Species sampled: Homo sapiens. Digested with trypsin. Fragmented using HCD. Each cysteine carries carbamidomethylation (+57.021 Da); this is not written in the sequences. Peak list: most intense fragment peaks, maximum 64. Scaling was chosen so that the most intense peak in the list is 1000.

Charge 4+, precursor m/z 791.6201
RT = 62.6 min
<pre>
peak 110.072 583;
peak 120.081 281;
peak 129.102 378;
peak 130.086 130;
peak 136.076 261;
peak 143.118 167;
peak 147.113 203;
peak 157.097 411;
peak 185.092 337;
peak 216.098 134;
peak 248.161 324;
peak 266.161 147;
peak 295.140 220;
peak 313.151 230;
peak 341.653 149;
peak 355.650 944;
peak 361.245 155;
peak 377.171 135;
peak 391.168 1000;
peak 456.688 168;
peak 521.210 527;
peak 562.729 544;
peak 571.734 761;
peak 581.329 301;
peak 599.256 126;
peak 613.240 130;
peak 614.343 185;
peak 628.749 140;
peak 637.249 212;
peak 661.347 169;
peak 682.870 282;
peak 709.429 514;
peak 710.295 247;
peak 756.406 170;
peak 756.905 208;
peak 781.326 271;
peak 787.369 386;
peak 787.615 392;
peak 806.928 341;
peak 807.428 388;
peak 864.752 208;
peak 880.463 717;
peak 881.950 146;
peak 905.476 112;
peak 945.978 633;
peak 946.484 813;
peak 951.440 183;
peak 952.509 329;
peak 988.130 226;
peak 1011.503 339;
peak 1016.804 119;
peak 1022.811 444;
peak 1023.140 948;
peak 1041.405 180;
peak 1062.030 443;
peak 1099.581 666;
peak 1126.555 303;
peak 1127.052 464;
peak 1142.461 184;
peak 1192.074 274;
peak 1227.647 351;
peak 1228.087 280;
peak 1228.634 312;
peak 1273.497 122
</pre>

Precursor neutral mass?
3162.451 Da, i.e. (m/z − 1.00728) × 4.

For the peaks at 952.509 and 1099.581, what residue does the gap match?
The two peaks differ by 147.072; this matches phenylalanine (F), residue mass 147.068.

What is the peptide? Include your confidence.
PSQMEHAMETMMFTFHKFAGDKGYLTK
Confidence: very high

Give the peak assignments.
391.168 [b7 2+], 1023.140 [y26 3+ 13C], 355.650 [b6 2+], 946.484 [y16 2+ 13C], 571.734 [b10 2+], 880.463 [y15 2+], 1099.581 [y10], 945.978 [y16 2+], 110.072 [imm(H)], 562.729 [b10-H2O 2+], 521.210 [b9 2+], 709.429 [y6], 1127.052 [y19 2+ 13C], 1022.811 [y26 3+], 1062.030 [y18 2+], 157.097 [a2], 787.615 [parent-NH3 4+ 13C], 807.428 [y7-NH3], 787.369 [parent-NH3 4+], 129.102 [y1-H2O], 806.928 [y14 2+], 1011.503 [y17 2+], 185.092 [b2], 952.509 [y9], 248.161 [y2], 1126.555 [y19 2+], 581.329 [y5], 682.870 [y12 2+], 120.081 [imm(F)], 1192.074 [y20 2+], 781.326 [b7], 136.076 [imm(Y)], 710.295 [b6], 313.151 [b3], 295.140 [b3-H2O], 637.249 [b11 2+], 756.905 [y13 2+ 13C], 147.113 [y1], 614.343 [y11 2+], 1142.461 [b10], 1041.405 [b9], 756.406 [y13 2+], 456.688 [b8 2+], 361.245 [y3], 266.161 [int. HK], 216.098 [int. SQ], 130.086 [y1-NH3], 1273.497 [b11]

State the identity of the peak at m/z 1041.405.
m/z 1041.405, ion b9, the first 9 residues (PSQMEHAME), charge 1+.

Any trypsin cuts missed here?
Missed sites: 2, after K17 and K22.

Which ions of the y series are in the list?
y1, y2, y3, y5, y6, y9, y10, y11, y12, y13, y14, y15, y16, y17, y18, y19, y20 and y26.